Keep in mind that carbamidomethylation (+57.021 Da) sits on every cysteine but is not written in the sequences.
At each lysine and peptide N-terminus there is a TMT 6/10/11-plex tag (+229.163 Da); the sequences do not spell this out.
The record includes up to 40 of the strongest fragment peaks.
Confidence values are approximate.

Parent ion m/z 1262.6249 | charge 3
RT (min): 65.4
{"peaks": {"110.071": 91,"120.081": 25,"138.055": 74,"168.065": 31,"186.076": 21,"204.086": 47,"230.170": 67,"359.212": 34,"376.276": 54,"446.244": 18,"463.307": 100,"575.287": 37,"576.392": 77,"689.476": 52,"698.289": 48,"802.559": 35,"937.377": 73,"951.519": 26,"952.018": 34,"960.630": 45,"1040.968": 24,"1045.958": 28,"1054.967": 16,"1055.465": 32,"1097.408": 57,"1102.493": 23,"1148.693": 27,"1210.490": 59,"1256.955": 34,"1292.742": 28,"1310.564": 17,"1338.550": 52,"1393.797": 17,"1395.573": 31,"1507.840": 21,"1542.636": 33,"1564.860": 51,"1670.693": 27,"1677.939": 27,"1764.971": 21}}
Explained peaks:
110.071 → immonium H
120.081 → immonium F
230.170 → intact tag
359.212 → b1
376.276 → y1
446.244 → b2
463.307 → y2
575.287 → b3
576.392 → y3
689.476 → y4
802.559 → y5
937.377 → b6
951.519 → y18 2+
952.018 → y18 2+ 13C
960.630 → y7
1045.958 → b16-H2O 2+
1054.967 → b16 2+
1055.465 → b16 2+ 13C
1097.408 → b7
1102.493 → b17-H2O 2+
1148.693 → y9
1210.490 → b8
1256.955 → parent-NH3 3+
1292.742 → y11
1310.564 → a9
1338.550 → b9
1393.797 → y12
1395.573 → b10
1507.840 → y14
1542.636 → b11
1564.860 → y15
1670.693 → b12
1677.939 → y16
1764.971 → y17
Plausible peptides:
- ESESCDCLQGFQLTHSLGGGTGSGMGTLLISK | 99%
Chemical formula: C153[13C]8H263N41[15N]2O55S3
Error: +1.4 ppm
Residues whose order the peaks leave open: S4-D6, L13-T14, G22-S23, G24-M25, G26-T27

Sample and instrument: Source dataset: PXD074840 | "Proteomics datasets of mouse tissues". The sample was sourced from Mus musculus. Sample details: strain: C57BL/6N; sex: male and female mixed in TMT set. The enzyme used for digestion was trypsin. Fragmentation was carried out by HCD, with Orbitrap Exploris 240 as the instrument.